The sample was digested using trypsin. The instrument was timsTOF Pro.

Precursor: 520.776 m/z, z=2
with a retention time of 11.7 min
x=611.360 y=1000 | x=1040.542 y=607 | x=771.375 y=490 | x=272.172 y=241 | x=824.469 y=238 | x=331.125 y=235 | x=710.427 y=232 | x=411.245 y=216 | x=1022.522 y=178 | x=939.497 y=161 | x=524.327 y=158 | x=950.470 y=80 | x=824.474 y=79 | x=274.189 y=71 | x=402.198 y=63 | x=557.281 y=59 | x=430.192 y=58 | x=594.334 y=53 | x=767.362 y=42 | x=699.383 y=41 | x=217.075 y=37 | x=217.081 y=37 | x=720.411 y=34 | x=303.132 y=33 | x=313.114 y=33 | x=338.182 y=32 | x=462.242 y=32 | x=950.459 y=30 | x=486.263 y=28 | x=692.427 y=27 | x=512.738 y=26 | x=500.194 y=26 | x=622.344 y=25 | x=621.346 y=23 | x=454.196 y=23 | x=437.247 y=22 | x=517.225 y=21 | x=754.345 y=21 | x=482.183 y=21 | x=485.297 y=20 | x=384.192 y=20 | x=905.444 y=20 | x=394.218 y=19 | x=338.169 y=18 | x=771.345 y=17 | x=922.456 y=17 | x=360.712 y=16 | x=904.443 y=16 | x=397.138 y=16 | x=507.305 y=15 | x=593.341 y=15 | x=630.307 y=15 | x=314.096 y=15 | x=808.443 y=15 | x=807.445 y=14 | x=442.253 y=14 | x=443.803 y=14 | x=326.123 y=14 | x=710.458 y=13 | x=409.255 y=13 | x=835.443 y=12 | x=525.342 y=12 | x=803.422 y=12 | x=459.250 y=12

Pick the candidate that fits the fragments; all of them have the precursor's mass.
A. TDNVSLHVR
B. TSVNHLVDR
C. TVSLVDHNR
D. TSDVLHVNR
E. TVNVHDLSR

A, which is TDNVSLHVR.

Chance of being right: 99%
Fragment ions:
* 217.081 = b2
* 274.189 = y2
* 303.132 = a3
* 313.114 = b3-H2O
* 314.096 = b3-NH3
* 331.125 = b3
* 338.182 = internal-SLH
* 394.218 = y3-NH3
* 402.198 = a4
* 411.245 = y3
* 430.192 = b4
* 437.247 = internal-VSLH
* 500.194 = b5-NH3
* 507.305 = y4-NH3
* 517.225 = b5
* 524.327 = y4
* 594.334 = y5-NH3
* 611.360 = y5
* 630.307 = b6
* 710.427 = y6
* 767.362 = b7
* 807.445 = y7-NH3
* 808.443 = y7-NH3 iso1
* 824.474 = y7
* 939.497 = y8
* 1040.542 = precursor